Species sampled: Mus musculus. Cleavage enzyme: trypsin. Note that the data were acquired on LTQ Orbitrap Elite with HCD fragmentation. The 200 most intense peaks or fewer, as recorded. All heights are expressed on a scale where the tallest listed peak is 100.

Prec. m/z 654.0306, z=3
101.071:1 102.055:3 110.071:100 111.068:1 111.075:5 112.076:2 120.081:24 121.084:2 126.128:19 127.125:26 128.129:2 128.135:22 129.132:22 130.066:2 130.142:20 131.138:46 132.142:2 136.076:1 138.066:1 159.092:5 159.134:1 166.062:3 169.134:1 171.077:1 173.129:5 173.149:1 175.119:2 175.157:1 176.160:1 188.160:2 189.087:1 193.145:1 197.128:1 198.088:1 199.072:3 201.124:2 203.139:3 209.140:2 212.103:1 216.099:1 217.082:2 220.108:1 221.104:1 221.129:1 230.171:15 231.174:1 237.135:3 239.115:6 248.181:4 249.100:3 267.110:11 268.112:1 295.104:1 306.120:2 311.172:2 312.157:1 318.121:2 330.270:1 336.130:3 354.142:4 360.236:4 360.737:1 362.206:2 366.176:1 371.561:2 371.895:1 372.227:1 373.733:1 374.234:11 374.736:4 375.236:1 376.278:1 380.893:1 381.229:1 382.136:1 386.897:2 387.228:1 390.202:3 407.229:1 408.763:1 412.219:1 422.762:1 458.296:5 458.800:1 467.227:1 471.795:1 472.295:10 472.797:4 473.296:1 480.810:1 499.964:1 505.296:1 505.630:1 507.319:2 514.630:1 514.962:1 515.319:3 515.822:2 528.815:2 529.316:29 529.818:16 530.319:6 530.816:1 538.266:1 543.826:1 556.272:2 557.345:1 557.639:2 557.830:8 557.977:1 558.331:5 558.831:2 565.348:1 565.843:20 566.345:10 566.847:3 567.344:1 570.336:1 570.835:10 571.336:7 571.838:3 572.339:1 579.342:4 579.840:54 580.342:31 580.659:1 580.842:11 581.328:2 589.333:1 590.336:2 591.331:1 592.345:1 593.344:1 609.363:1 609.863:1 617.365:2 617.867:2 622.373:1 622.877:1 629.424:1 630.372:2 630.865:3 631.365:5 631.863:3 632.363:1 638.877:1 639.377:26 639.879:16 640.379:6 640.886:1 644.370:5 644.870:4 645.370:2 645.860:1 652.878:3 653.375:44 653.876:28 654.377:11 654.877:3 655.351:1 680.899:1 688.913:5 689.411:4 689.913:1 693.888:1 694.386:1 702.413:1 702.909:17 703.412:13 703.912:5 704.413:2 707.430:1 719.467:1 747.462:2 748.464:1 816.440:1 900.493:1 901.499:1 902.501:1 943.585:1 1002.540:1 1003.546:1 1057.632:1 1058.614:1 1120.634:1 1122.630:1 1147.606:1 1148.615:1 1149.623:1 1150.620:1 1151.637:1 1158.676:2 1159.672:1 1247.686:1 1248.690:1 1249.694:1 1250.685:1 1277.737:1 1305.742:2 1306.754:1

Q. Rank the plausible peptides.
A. [TMT6plex]-C[Carbamidomethyl]K[TMT6plex]PVNTFVHESLA
How sure: 0.99

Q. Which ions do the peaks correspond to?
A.
- H immonium, 110.071
- b6++, 579.840
- reporter ion, 131.138
- b6++ isotope, 580.342
- b5++, 529.316
- reporter ion, 127.125
- F immonium, 120.081
- reporter ion, 129.132
- reporter ion, 128.135
- reporter ion, 130.142
- reporter ion, 126.128
- b8++, 702.909
- b5++ isotope, 529.818
- cleaved tag, 230.171
- b8++ isotope, 703.412
- b6++ 2nd isotope, 580.842
- b2++, 374.234
- int. HE, 267.110
- b4++, 472.295
- b6-H2O++, 570.835
- b6-H2O++ isotope, 571.336
- int. HE-CO, 239.115
- b5++ 2nd isotope, 530.319
- H immonium isotope, 111.075
- int. SL-CO, 173.129
- b8++ 2nd isotope, 703.912
- b7-H2O++, 644.370
- b4++ isotope, 472.797
- b7-H2O++ isotope, 644.870
- b2++ isotope, 374.736
- int. HES, 354.142
- int. HES-H2O, 336.130
- int. VH, 237.135
- b1+, 390.202
- int. ES-H2O, 199.072
- b6-H2O++ 2nd isotope, 571.838
- E immonium, 102.055
- int. HE-H2O, 249.100
- y2+, 203.139
- b2+, 747.462
- int. SL, 201.124
- a1+, 362.206
- F immonium isotope, 121.084
- reporter ion isotope, 132.142
- int. VH-CO, 209.140
- b7-H2O++ 2nd isotope, 645.370
- b6+, 1158.676
- y5+, 556.272
- reporter ion, 128.129
- int. ES, 217.082
- b8++ 3rd isotope, 704.413
- int. PVN, 311.172
- b7+, 1305.742
- b6-H2O++ 3rd isotope, 572.339
- cleaved tag isotope, 231.174
- int. HE isotope, 268.112
- b4++ 2nd isotope, 473.296
- b5++ 3rd isotope, 530.816
- int. NT, 216.099
- int. VHE, 366.176
- a2+, 719.467
- int. ES-CO, 189.087
- int. PV-CO, 169.134
- b2++ 2nd isotope, 375.236
- b7+ isotope, 1306.754
- b2+ isotope, 748.464
- b5+, 1057.632
- int. HESL, 467.227
- int. NT-H2O, 198.088
- b4+, 943.585
- int. PVNT, 412.219
- y5-H2O+, 538.266
- b3++, 422.762
- b6+ isotope, 1159.672
- int. PV, 197.128